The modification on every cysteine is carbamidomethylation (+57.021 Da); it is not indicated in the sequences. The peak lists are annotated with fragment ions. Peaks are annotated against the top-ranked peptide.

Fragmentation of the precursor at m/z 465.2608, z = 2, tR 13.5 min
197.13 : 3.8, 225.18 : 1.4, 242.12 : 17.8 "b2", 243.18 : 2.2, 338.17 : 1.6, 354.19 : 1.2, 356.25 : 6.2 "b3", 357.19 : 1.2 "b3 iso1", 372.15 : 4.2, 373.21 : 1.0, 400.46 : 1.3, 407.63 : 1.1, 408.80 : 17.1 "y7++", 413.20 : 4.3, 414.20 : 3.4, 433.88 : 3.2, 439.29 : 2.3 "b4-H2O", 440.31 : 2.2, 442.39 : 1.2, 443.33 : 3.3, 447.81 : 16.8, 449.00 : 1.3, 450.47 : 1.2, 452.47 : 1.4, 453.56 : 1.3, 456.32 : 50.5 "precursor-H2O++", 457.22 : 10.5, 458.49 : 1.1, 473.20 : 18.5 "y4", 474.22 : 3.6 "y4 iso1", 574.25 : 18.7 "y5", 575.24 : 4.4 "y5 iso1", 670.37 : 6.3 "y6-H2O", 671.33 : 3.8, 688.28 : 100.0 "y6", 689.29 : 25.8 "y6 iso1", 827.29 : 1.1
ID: LKNTPNSR - high
PTMs: none
Chemical formula: C38H68N14O13
Error: -2.1 ppm
Source protein: Uncharacterized protein Rv0479c (Rv0479c, P9WKV7)
Species: Mycobacterium tuberculosis
Order not shown by the fragments: P5-R8

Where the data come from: The sample material stems from Mycobacterium tuberculosis variant bovis BCG. Proteolysis: trypsin. Acquired on LTQ Orbitrap Velos Pro. Fragment tolerance: 0.5 m/z.